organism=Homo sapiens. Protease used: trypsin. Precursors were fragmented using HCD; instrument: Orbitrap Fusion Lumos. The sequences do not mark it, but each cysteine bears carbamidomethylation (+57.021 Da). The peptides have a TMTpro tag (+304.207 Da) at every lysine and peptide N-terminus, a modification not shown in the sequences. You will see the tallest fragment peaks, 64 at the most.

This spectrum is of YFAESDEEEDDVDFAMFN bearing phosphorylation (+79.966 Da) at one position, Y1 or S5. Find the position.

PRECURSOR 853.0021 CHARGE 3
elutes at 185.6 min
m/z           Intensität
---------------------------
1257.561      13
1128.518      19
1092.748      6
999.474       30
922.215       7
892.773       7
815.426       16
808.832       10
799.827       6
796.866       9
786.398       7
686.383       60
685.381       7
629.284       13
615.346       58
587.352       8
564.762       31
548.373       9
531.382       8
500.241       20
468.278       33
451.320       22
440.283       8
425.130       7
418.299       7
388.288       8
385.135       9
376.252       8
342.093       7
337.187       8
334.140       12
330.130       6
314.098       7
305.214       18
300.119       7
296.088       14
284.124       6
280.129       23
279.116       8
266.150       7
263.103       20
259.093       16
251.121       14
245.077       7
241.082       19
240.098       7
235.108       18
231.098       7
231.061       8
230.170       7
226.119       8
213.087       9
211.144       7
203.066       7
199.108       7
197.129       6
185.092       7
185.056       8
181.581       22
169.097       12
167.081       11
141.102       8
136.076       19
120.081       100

Ion evidence (b1 at 468.278, b2 at 615.346 and b3 at 686.383) fits S5, not Y1. S5 is the site: YFAES(ph)DEEEDDVDFAMFN.

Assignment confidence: 99%
Annotated peaks: 120.081 [F immonium] | 136.076 [Y immonium] | 203.066 [internal DD-CO] | 231.061 [internal DD] | 231.098 [internal EE-CO] | 241.082 [internal EE-H2O] | 245.077 [internal DE] | 251.121 [internal MF-CO] | 259.093 [internal EE] | 263.103 [y2-NH3] | 279.116 [internal MF] | 280.129 [y2] | 305.214 [whole tag] | 330.130 [internal DDV] | 334.140 [internal DFA] | 440.283 [a1] | 468.278 [b1] | 587.352 [a2] | 615.346 [b2] | 686.383 [b3] | 815.426 [b4] | 999.474 [b6-H3PO4] | 1128.518 [b7-H3PO4] | 1257.561 [b8-H3PO4]